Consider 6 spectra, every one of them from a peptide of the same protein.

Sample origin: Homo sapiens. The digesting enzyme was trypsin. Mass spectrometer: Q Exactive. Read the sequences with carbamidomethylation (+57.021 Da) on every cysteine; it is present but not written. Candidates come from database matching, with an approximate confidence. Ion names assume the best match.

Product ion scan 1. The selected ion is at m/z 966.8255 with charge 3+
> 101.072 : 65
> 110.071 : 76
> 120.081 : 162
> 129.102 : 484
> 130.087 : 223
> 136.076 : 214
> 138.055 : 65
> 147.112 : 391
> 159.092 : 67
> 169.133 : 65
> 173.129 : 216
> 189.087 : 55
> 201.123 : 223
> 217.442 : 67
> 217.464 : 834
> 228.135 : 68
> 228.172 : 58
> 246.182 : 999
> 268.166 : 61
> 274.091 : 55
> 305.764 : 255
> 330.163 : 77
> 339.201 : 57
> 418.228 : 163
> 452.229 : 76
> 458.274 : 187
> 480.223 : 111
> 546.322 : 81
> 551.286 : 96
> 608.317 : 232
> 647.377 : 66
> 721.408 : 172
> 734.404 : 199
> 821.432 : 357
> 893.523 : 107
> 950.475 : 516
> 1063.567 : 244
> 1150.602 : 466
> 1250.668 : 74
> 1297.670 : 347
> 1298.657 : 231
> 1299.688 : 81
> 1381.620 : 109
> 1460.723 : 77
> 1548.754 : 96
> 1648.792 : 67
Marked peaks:
m/z 147.112: y1 +K
m/z 246.182: y2 +V
m/z 418.228: y4 +GD
m/z 546.322: y5 +K
m/z 647.377: y6 +T
m/z 734.404: y7 +S
m/z 821.432: y8 +S
m/z 950.475: y9 +E
m/z 1063.567: y10 +I
m/z 1150.602: y11 +S
m/z 1297.670: y12 +F
m/z 1460.723: y13 +Y
m/z 1648.792: y15 +TS
m/z 228.135: b3 +GAV
m/z 480.223: b5 +DH
m/z 608.317: b6 +K
m/z 721.408: b7 +L
m/z 1250.668: b12
m/z 129.102: y1-H2O
m/z 130.087: y1-NH3
m/z 228.172: y2-H2O
m/z 101.072: a2
m/z 452.229: a5
m/z 173.129: internal LS-CO
m/z 189.087: internal TS
m/z 201.123: internal LS
m/z 330.163: internal SLE
m/z 110.071: Imm-H
m/z 120.081: Imm-F
m/z 136.076: Imm-Y
Hits: {"GAVDHKLSLESLTSYFSIESSTKGDVK": "very strong"}

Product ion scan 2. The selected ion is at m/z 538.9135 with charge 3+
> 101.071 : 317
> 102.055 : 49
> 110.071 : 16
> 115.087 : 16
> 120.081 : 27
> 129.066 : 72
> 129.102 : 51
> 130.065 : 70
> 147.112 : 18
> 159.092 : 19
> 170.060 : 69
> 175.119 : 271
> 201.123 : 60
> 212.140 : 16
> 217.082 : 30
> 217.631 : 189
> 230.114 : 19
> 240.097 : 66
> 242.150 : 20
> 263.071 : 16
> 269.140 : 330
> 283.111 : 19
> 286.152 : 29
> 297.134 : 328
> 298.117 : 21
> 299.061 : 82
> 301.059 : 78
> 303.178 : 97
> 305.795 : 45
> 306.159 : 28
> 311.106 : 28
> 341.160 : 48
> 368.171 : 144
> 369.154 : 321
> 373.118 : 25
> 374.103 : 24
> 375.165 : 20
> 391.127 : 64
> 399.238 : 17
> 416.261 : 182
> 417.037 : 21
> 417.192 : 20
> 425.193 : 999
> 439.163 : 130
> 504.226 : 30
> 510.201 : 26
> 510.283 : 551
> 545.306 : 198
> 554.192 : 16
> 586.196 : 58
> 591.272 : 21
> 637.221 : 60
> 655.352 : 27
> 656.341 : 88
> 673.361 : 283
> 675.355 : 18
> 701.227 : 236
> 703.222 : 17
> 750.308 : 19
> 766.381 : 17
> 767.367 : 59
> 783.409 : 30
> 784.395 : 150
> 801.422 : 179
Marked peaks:
m/z 175.119: y1 +R
m/z 303.178: y2 +Q
m/z 416.261: y3 +L
m/z 545.306: y4 +E
m/z 673.361: y5 +Q
m/z 801.422: y6 +Q
m/z 311.106: b2 +M[Oxidation]Y
m/z 439.163: b3 +Q
m/z 586.196: b4 +M[Oxidation]
m/z 701.227: b5 +D
m/z 286.152: y2-NH3
m/z 399.238: y3-NH3
m/z 655.352: y5-H2O
m/z 656.341: y5-NH3
m/z 783.409: y6-H2O
m/z 784.395: y6-NH3
m/z 375.165: b3-CH4SO
m/z 750.308: b6-CH4SO
m/z 283.111: a2
m/z 391.127: internal QM[Oxidation]D
m/z 554.192: internal YQM[Oxidation]D
m/z 101.071: Imm-Q
m/z 102.055: Imm-E
Hits: {"M[Oxidation]YQM[Oxidation]DIQQELQR": "very strong"}

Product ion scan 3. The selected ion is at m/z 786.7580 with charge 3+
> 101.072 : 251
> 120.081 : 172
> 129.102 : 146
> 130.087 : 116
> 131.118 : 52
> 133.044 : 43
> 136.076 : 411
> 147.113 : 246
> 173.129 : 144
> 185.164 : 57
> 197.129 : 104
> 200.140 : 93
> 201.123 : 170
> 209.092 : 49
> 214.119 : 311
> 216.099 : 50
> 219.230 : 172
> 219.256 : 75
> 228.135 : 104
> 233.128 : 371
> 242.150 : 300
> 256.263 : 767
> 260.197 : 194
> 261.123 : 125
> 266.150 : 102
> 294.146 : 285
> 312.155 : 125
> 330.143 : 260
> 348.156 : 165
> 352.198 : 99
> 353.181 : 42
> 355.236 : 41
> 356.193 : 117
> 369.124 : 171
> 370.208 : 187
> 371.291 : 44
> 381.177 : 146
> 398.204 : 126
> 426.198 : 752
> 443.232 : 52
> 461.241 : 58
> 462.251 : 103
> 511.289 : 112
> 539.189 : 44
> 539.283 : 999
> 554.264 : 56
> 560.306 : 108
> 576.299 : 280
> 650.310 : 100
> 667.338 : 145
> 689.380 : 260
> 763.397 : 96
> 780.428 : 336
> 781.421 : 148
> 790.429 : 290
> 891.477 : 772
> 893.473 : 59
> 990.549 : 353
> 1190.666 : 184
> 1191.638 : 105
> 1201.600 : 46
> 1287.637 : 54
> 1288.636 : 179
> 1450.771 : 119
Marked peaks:
m/z 147.113: y1 +K
m/z 260.197: y2 +L
m/z 462.251: y4 +SD
m/z 576.299: y5 +N
m/z 689.380: y6 +L
m/z 790.429: y7 +T
m/z 891.477: y8 +T
m/z 990.549: y9 +V
m/z 1190.666: y11 +SL
m/z 1450.771: y13 +PY
m/z 312.155: b3 +[Gln->pyro-Glu]-QTV
m/z 426.198: b4 +N
m/z 539.283: b5 +L
m/z 667.338: b6 +Q
m/z 780.428: b7 +L
m/z 129.102: y1-H2O
m/z 130.087: y1-NH3
m/z 781.421: y14-NH3++
m/z 294.146: b3-H2O
m/z 650.310: b6-NH3
m/z 763.397: b7-NH3
m/z 398.204: a4
m/z 511.289: a5
m/z 173.129: internal TV-CO
m/z 200.140: internal NL-CO
m/z 201.123: internal TV
m/z 214.119: internal VN
m/z 228.135: internal NL
m/z 233.128: internal PY-CO
m/z 242.150: internal LQ
m/z 261.123: internal PY
m/z 330.143: internal PYS-H2O
m/z 348.156: internal PYS
m/z 355.236: internal LQL
m/z 356.193: internal NLQ
m/z 370.208: internal QLQ
m/z 461.241: internal PYSL
m/z 560.306: internal PYSLV
m/z 101.072: Imm-Q
m/z 136.076: Imm-Y
Hits: {"[Gln->pyro-Glu]-QTVNLQLQPYSLVTTLNSDLK": "very strong"}

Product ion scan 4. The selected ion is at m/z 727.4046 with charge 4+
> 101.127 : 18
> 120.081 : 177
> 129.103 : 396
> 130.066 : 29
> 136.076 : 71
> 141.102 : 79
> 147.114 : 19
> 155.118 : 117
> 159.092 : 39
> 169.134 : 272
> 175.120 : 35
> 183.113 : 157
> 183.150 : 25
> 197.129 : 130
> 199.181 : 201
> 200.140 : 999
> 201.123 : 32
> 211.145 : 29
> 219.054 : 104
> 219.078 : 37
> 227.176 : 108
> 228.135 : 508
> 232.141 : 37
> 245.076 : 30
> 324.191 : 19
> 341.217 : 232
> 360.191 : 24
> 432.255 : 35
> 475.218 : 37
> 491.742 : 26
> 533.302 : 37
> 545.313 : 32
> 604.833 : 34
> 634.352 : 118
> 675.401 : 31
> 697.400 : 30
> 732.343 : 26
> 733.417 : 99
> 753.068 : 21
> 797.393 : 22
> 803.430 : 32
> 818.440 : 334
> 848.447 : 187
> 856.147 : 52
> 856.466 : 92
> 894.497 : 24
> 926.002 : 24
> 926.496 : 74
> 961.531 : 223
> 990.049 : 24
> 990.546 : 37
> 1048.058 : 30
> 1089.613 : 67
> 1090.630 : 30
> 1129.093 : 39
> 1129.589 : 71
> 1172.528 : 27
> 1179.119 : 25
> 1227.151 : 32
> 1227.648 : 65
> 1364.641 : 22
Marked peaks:
m/z 175.120: y1 +R
m/z 232.141: y2 +G
m/z 432.255: y4 +SI
m/z 533.302: y5 +T
m/z 634.352: y6 +T
m/z 733.417: y7 +V
m/z 848.447: y8 +D
m/z 961.531: y9 +L
m/z 1089.613: y10 +K
m/z 545.313: y10++
m/z 675.401: y12++ +FL
m/z 926.002: y16++
m/z 990.049: y17++ +K
m/z 1129.093: y19++ +YD
m/z 753.068: y19+++
m/z 1227.151: y21++ +PV
m/z 818.440: y21+++
m/z 856.147: y22+++ +L
m/z 228.135: b2 +NI
m/z 341.217: b3 +I
m/z 324.191: b3-NH3
m/z 200.140: a2
m/z 169.134: internal PV-CO
m/z 183.113: internal SL-H2O
m/z 183.150: internal LP-CO
m/z 197.129: internal PV
m/z 199.181: internal II-CO
m/z 201.123: internal SL
m/z 211.145: internal LP
m/z 227.176: internal II
m/z 360.191: internal PVY
m/z 475.218: internal PVYD
m/z 120.081: Imm-F
m/z 136.076: Imm-Y
m/z 159.092: Imm-W
m/z 990.546: y17++ isotope
m/z 1129.589: y19++ isotope
m/z 1227.648: y21++ isotope
Hits: {"NIILPVYDKSLWDFLKLDVTTSIGR": "very strong"}

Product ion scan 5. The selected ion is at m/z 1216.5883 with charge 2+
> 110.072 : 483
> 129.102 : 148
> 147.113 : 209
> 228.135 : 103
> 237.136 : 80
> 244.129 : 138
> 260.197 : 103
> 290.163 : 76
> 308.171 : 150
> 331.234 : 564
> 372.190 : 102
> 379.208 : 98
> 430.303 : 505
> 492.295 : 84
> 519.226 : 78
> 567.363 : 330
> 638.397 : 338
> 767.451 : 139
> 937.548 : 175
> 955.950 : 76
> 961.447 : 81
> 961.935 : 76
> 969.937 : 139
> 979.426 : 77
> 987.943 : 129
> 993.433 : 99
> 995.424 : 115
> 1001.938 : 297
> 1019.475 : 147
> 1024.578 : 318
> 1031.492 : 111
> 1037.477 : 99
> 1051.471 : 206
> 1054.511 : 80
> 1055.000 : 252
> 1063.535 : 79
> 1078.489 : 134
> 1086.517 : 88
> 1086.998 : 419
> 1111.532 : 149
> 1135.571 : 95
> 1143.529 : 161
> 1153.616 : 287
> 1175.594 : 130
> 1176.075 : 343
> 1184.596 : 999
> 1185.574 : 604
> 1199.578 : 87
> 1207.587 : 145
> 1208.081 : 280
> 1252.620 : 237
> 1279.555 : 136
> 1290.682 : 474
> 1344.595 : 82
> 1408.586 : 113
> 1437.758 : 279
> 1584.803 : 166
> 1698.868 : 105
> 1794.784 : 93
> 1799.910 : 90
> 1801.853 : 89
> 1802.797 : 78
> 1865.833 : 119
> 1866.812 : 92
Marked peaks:
m/z 147.113: y1 +K
m/z 260.197: y2 +L
m/z 331.234: y3 +A
m/z 430.303: y4 +V
m/z 567.363: y5 +H
m/z 638.397: y6 +A
m/z 767.451: y7 +E
m/z 937.548: y9 +GL
m/z 1024.578: y10 +S
m/z 1153.616: y11 +E
m/z 1290.682: y12 +H
m/z 1437.758: y13 +F
m/z 1584.803: y14 +F
m/z 1698.868: y15 +N
m/z 1799.910: y16 +T
m/z 244.129: b3 +SGV
m/z 372.190: b4 +Q
m/z 519.226: b5 +M[Oxidation]
m/z 995.424: b9
m/z 1279.555: b11 +FH
m/z 1408.586: b12 +E
m/z 1794.784: b16
m/z 1865.833: b17 +A
m/z 1001.938: b18++ +H
m/z 1051.471: b19++ +V
m/z 1086.998: b20++ +A
m/z 1143.529: b21++ +L
m/z 129.102: y1-H2O
m/z 1086.517: y19-NH3++
m/z 1135.571: y20-H2O++
m/z 1344.595: b12-CH4SO
m/z 993.433: b18-NH3++
m/z 1078.489: b20-NH3++
m/z 1184.596: p-CH4SO++
m/z 1207.587: p-H2O++
m/z 1208.081: p-NH3++
m/z 228.135: internal VQ
m/z 237.136: internal HV
m/z 308.171: internal AHV
m/z 379.208: internal AHVA
m/z 110.072: Imm-H
Hits: {"SGVQM[Oxidation]NTNFFHESGLEAHVALK": "very strong"}

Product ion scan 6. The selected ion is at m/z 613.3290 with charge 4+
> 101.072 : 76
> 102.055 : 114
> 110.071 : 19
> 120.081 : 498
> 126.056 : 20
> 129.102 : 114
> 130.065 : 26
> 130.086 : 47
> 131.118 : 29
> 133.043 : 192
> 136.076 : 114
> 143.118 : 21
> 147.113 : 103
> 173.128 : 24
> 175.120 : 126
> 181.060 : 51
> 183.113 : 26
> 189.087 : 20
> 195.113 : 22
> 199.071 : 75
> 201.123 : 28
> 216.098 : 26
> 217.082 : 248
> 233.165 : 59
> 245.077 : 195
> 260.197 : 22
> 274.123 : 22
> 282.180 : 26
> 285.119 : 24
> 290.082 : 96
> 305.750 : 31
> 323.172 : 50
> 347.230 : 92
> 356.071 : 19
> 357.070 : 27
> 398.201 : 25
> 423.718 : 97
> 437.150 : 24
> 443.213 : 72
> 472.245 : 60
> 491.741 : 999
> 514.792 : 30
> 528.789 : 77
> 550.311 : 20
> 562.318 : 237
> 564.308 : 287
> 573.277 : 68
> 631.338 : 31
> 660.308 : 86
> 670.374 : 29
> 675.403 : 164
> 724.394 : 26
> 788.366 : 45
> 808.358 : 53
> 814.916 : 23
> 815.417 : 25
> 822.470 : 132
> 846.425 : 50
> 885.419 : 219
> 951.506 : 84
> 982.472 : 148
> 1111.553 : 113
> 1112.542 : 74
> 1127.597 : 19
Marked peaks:
m/z 147.113: y1 +K
m/z 260.197: y2 +I
m/z 347.230: y3 +S
m/z 562.318: y5 +SQ
m/z 675.403: y6 +I
m/z 822.470: y7 +F
m/z 951.506: y8 +E
m/z 1111.553: y9 +C
m/z 631.338: b5
m/z 846.425: b7 +TN
m/z 423.718: b7++
m/z 472.245: b8++ +P
m/z 528.789: b9++ +L
m/z 1127.597: b10 +A
m/z 564.308: b10++
m/z 670.374: b12++ +VL
m/z 814.916: b14++ +CE
m/z 129.102: y1-H2O
m/z 130.086: y1-NH3
m/z 282.180: internal PLA
m/z 437.150: internal CEF
m/z 101.072: Imm-Q
m/z 102.055: Imm-E
m/z 110.071: Imm-H
m/z 120.081: Imm-F
m/z 133.043: Imm-C(cam)
m/z 815.417: b14++ isotope
Hits: {"HRHSITNPLAVLCEFISQSIK": "very strong"}

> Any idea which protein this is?
Apolipoprotein B-100 (APOB, P04114).